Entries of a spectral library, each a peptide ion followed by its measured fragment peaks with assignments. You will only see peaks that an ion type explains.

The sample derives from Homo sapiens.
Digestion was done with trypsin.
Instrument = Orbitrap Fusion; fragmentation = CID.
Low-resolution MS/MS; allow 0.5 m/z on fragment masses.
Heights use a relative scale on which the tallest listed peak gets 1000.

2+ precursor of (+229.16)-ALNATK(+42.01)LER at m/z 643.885
273.3 = 104 = a1+
301.2 = 234 = b1+
386.3 = 66 = a2+
400.4 = 65 = y3-NH3+
414.3 = 203 = b2+
528.2 = 219 = b3+
529.1 = 77 = b3+ isotope
635.1 = 1000 = precursor-H2O++
688.3 = 77 = y5+
759.4 = 159 = y6+
852.5 = 96 = b6-H2O+
856.5 = 78 = y7-NH3+
870.5 = 335 = b6+
873.5 = 328 = y7+
983.6 = 224 = b7+
986.6 = 381 = y8+
1112.7 = 421 = b8+
Conf.: 99%

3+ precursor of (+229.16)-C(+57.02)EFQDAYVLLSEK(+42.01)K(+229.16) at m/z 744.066
376.3 = 254 = y1+
377.2 = 37 = y1+ isotope
546.5 = 373 = y2+
572.3 = 177 = b7++
621.9 = 680 = b8++
675.4 = 144 = y3+
678.5 = 1000 = b9++
719.1 = 76 = y10++
734.9 = 140 = b10++
762.3 = 349 = y4+
763.5 = 72 = y4+ isotope
769.3 = 108 = b11-H2O++
778.6 = 143 = b11++
834.0 = 149 = b12-H2O++
842.9 = 39 = b12++
875.5 = 79 = y5+
927.9 = 165 = b13++
980.3 = 62 = b6+
988.7 = 41 = y6+
1143.5 = 53 = b7+
1242.6 = 52 = b8+
1355.7 = 37 = b9+
Conf.: 99%

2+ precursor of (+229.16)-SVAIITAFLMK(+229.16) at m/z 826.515
376.3 = 681 = y1+
487.2 = 788 = b3+
507.2 = 583 = y2+
600.3 = 1000 = b4+
601.4 = 450 = b4+ isotope
620.3 = 511 = y3+
713.5 = 778 = b5+
714.4 = 473 = b5+ isotope
767.3 = 625 = y4+
838.4 = 739 = y5+
885.6 = 537 = b7+
939.6 = 710 = y6+
1052.6 = 793 = y7+
Conf.: 99%

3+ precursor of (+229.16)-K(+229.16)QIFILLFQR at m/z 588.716
358.4 = 379 = b2++
414.9 = 461 = b3++
488.6 = 809 = b4++
545.3 = 1000 = b5++ or y4-H2O+
559.5 = 212 = a1+
563.3 = 185 = y4+
564.2 = 67 = y4+ isotope
601.7 = 923 = b6++
658.1 = 825 = b7++
676.4 = 248 = y5+
677.5 = 90 = y5+ isotope
731.8 = 213 = b8++
789.4 = 175 = y6+
790.5 = 75 = y6+ isotope
795.8 = 255 = b9++
936.7 = 233 = y7+
937.7 = 99 = y7+ isotope
Conf.: 99%